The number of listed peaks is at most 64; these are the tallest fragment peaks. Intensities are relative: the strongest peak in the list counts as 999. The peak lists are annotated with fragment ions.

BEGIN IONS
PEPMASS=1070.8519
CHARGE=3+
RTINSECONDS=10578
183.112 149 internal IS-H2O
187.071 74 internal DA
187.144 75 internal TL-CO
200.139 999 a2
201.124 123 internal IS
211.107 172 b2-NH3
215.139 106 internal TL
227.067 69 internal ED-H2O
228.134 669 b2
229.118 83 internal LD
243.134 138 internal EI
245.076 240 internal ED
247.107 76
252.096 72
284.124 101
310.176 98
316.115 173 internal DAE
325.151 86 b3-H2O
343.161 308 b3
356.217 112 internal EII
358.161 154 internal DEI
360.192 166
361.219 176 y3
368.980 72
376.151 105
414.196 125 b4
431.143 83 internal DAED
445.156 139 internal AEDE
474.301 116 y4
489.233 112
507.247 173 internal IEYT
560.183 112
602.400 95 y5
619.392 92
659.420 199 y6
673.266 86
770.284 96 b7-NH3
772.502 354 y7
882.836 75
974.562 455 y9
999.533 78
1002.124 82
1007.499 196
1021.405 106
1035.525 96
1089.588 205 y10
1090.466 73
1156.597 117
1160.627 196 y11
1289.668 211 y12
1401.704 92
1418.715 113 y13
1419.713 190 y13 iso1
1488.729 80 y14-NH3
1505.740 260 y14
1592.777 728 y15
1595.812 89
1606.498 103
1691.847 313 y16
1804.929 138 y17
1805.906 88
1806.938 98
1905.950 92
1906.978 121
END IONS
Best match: NLDAEDEIIEYTLVSSEEADSDLGKISVR
Estimated confidence: almost certain, 99%
Mods: none
Monoisotopic mass: 3209.5463 Da
Matched intensity: 76%
Bond coverage: 17 of 28
From protein: Transcription elongation factor GreA (greA, Q8KCH5)
Position in protein: 96-124
Measured neutral mass: 3209.534 Da
Order taken from the database: N1-L2, E5-T12, S21-D22, S27-R29

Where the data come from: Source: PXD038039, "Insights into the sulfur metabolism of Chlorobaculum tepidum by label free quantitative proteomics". The biological source of the sample is Chlorobaculum tepidum TLS. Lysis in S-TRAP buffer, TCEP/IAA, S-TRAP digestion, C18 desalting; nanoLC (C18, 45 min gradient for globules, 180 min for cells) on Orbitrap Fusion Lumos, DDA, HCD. Experimental condition: material: whole cell lysate; time: 20 hours post incubation. Digestion was done with trypsin. Fragmentation was done with HCD.